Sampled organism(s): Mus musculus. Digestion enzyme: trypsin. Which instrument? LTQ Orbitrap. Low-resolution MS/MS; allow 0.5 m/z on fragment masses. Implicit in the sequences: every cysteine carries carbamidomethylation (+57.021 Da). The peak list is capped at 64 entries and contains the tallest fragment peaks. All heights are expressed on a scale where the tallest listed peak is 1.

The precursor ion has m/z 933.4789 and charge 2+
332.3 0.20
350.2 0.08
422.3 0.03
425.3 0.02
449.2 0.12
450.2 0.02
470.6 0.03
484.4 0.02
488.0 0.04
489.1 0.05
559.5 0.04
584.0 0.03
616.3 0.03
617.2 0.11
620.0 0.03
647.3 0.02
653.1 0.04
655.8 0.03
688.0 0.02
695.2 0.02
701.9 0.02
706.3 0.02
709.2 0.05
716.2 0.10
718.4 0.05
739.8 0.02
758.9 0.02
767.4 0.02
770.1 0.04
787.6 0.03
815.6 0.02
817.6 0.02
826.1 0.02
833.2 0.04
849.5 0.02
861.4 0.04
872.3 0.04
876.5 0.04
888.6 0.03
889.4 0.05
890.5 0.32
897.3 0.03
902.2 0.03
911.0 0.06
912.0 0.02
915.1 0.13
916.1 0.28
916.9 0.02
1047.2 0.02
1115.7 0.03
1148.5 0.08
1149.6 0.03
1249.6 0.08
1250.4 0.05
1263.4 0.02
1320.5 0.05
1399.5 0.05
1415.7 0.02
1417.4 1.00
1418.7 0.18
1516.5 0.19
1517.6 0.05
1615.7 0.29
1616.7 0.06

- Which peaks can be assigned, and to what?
  332.3: b3-H2O
350.2: b3
449.2: b4
450.2: b4 M+1
617.2: y5
709.2: y13^2
718.4: b7
758.9: y14^2
833.2: y7
1148.5: y10
1149.6: y10 M+1
1249.6: b12
1250.4: b12 M+1
1320.5: y12
1417.4: y13
1516.5: y14
1517.6: y14 M+1
1615.7: y15
1616.7: y15 M+1

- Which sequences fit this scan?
  HLVVPGDTITTDTGFMR(+6)
Confidence: very high